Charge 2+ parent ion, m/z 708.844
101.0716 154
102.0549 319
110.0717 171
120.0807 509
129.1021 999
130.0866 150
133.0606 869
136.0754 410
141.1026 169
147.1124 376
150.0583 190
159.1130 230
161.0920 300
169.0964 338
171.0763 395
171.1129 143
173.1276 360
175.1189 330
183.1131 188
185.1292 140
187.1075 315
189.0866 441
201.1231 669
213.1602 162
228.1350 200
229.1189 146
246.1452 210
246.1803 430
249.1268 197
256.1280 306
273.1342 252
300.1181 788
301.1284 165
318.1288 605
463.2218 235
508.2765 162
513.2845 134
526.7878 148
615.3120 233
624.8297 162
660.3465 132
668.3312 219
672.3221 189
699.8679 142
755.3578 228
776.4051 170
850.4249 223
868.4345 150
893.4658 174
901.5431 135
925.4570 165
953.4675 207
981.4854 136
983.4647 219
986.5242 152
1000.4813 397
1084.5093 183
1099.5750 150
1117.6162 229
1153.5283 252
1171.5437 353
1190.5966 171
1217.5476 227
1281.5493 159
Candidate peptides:
1. TSEVGSALHAMSIN (firm, 99%)
Formula: C58H97N17O22S | Intensity explained: 37% | Cleavages seen: 8 of 13 | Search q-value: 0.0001 | Neutral mass: 1415.673 Da | Residues the ladder does not order: T1-S2, G5-L8, H9-A10
Fragment annotation:
133.0606 y1+
300.1181 b3-H2O+
318.1288 b3+
189.0866 b2+
1000.4813 y10+
171.0763 b2-H2O+
1171.5437 b12+
102.0549 imm. E
161.0920 a2+
1153.5283 b12-H2O+
983.4647 y10-NH3+
246.1452 y2+
953.4675 b10+
228.1350 y2-H2O+
672.3221 y6+
1084.5093 b11+
110.0717 imm. H
925.4570 y9-H2O+
229.1189 y2-NH3+

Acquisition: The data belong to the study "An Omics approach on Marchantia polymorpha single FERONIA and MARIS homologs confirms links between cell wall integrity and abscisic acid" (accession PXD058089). Material from Marchantia polymorpha was analysed. Proteolysis: trypsin. Data were collected with HCD fragmentation on Q Exactive Plus.